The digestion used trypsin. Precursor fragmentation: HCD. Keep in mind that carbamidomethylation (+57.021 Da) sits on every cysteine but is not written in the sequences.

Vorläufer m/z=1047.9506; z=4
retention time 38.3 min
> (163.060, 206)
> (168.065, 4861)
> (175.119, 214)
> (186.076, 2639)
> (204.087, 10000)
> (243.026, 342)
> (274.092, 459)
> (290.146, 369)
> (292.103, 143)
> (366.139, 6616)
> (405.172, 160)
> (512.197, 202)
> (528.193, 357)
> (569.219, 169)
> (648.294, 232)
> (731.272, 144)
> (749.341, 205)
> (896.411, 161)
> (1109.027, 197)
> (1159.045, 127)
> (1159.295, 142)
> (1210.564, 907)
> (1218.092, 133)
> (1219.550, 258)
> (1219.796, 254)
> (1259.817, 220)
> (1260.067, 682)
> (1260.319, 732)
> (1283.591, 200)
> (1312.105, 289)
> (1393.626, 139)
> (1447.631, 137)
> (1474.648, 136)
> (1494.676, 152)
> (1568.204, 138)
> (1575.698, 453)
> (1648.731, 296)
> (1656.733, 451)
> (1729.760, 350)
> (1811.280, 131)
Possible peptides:
1) SLGSGGSVSQLFSNFTGSVDDR plus an N-glycan near 1972 Da; its composition is open (90%)
Peak identities: 168.065 (HexNAc-2H2O), 175.119 (y1), 186.076 (HexNAc-H2O), 204.087 (HexNAc), 290.146 (y2), 366.139 (HexHexNAc), 405.172 (y3), 512.197 (HexHexNAcFuc), 528.193 (Hex2HexNAc), 648.294 (y6), 749.341 (y7), 896.411 (y8), 1109.027 (Y0++), 1210.564 (Y1++), 1283.591 (Y1+Fuc++), 1312.105 (Y2++)